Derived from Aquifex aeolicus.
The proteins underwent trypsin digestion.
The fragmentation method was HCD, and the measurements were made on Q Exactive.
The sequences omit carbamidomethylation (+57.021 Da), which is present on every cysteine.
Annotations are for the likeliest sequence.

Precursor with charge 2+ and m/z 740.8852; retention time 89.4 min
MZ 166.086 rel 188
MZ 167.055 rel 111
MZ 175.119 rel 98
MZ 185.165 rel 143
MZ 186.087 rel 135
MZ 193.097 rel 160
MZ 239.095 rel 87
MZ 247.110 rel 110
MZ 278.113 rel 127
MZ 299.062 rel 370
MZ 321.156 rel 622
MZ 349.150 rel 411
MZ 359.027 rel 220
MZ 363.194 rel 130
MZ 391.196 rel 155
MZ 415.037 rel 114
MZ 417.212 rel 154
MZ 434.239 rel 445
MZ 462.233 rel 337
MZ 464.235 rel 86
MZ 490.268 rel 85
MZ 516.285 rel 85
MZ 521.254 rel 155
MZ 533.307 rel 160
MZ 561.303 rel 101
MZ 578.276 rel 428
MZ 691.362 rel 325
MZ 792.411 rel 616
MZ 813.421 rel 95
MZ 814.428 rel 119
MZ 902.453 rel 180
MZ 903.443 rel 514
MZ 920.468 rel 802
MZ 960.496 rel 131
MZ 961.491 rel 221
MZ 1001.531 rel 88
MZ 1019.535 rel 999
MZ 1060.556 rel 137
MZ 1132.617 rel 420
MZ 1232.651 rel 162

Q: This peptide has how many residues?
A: 15 residues in total.

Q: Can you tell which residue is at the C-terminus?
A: Lysine, written K.

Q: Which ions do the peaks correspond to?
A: y4 464.235; y5 +G 521.254; y6 +G 578.276; y7 +L 691.362; y8 +T 792.411; y9 +Q 920.468; y10 +V 1019.535; y11 +L 1132.617; b3 +AGG 186.087; b4 +Y 349.150; b5 +L 462.233; b6 +V 561.303; y9-H2O 902.453; y9-NH3 903.443; y10-H2O 1001.531; a4 321.156; a5 434.239; a6 533.307; internal GGY 278.113; internal GGYL 391.196

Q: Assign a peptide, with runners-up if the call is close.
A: AGGYLVQTLGGTSEK (0.99)

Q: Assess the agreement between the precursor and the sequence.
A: Calc. m/z 740.8857, error -0.7 ppm.

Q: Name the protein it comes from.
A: 33 kDa chaperonin (hslO, O67810), residues 196 to 210.

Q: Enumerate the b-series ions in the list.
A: b3, b4, b5 and b6.